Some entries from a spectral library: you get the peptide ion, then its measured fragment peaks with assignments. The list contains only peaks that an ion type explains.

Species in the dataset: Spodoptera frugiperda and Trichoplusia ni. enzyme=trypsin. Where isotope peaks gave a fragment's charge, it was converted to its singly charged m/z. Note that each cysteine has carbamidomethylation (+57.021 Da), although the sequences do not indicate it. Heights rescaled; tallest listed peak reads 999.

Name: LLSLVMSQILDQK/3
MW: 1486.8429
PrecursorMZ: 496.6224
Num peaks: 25
129.103 68 y1-H2O
147.113 75 y1
173.129 428 internal LS-CO
199.181 611 a2
201.123 430 internal LS
209.165 434 b2-H2O
216.098 224 internal SQ
227.175 279 b2
244.093 92 internal DQ
257.162 125 y2-H2O
258.145 406 y2-NH3
275.173 577 y2
282.184 83 internal SLV-H2O
296.197 315 b3-H2O
300.192 279 internal SLV
314.207 147 b3
347.139 93 internal MSQ
390.200 378 y3
409.282 282 b4-H2O
413.277 120 internal LSLV
503.283 999 y4
616.369 684 y5
727.405 95 y6-NH3
831.461 353 y7
962.502 401 y8
Posterior probability: 99%

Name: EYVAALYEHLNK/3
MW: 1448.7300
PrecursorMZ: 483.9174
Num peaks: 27
129.102 69 y1-H2O
136.076 452 imm. Y
143.081 122 internal AA
143.118 57 internal VA-CO
147.113 126 y1
157.134 167 internal AL-CO
171.113 161 internal VA
185.129 110 internal AL
242.149 48 internal VAA
256.166 54 internal AAL
261.157 108 y2
265.119 500 a2
275.102 51 b2-H2O
293.112 91 b2
374.173 136 b3-H2O
374.240 50 y3
430.172 112 internal YEH
445.207 50 b4-H2O
494.270 144 y8^2
511.299 162 y4
543.257 117 internal LYEH
623.326 35 y5-NH3
640.339 242 y5
803.406 999 y6
916.492 775 y7
987.533 197 y8
1058.570 220 y9
Posterior probability: 99%